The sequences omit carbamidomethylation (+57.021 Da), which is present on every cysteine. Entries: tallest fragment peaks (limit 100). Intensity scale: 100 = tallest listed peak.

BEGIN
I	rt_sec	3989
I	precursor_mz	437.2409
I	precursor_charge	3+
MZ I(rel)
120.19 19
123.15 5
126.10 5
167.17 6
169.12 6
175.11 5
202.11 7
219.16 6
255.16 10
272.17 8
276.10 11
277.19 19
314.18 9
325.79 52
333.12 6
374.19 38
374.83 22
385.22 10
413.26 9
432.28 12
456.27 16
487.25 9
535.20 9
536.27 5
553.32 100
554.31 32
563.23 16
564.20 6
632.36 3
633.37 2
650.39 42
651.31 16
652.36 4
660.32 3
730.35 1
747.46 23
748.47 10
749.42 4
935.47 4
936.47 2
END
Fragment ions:
175.11: y1 +R
272.17: y2 +P
385.22: y3 +L
456.27: y4 +A
553.32: y5 +P
277.19: y5++
650.39: y6 +P
325.79: y6++
747.46: y7 +P
374.19: y7++
935.47: y9 +GM
276.10: b3 +AGF
432.28: b5 +VG
563.23: b6 +M
660.32: b7 +P
255.16: y2-NH3
535.20: a6 or y5-H2O
120.19: imm. F
554.31: y5 M+1
564.20: b6 M+1
651.31: y6 M+1
748.47: y7 M+1
936.47: y9 M+1
Suggested sequence: AGFVGMPPPALPR (0.99)
Mods: none; Molecular formula: C61H96N16O14S; Cleavages seen: 10 of 12; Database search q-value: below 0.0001; Neutral mass: 1308.701 Da; Order taken from the database: A1-F3

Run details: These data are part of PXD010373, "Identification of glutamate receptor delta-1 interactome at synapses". The origin of the sample is Mus musculus. The study maps proteins that bind the glutamate receptor delta-1 (GluD1) at developing synapses, to explain how it organises inhibitory synapses. GluD1 was immunoprecipitated from synaptic membrane fractions of postnatal day 15 mouse brains in three independent replicates, each compared with a control pull-down using total rabbit IgG. Experimental condition: strain: Swiss; material: brain synaptic membrane fraction; time: postnatal day 15; extract: immunoprecipitation, on-bead tryptic digest. The protease used was trypsin. Fragmentation by HCD; spectra measured on Orbitrap Fusion Lumos. Fragment tolerance: 0.5 m/z.